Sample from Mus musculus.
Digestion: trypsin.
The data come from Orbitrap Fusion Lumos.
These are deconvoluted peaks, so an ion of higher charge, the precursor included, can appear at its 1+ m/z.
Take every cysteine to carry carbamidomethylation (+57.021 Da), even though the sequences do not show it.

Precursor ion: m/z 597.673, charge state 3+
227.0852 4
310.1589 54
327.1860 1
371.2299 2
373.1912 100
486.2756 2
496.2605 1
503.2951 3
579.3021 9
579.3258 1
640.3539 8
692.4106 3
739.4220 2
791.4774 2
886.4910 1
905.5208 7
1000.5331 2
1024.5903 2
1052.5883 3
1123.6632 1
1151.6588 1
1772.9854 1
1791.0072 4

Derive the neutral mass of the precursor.
That works out to 1789.997 Da: (m/z − 1.00728) × 3.

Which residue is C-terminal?
R (arginine).

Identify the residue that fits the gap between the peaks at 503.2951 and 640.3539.
Gap of 137.0588 observed, consistent with residue mass 137.0589 for histidine (H).

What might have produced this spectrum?
1. PIRPDIVNFVHTNLR [99%]

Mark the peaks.
503.2951 y4; 579.3258 b5; 640.3539 y5; 692.4106 b6; 739.4220 y6; 791.4774 b7; 886.4910 y7; 905.5208 b8; 1000.5331 y8; 1024.5903 a9; 1052.5883 b9; 1123.6632 a10; 1151.6588 b10; 1791.0072 precursor

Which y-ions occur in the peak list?
y4, y5, y6, y7 and y8.

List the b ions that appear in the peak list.
b5, b6, b7, b8, b9 and b10.

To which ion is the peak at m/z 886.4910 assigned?
The annotation at m/z 886.4910 is y7, which stands for the last 7 residues (FVHTNLR), charge 1+.

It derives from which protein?
Large ribosomal subunit protein uL4 (Rpl4, Q9D8E6), residues 31 to 45.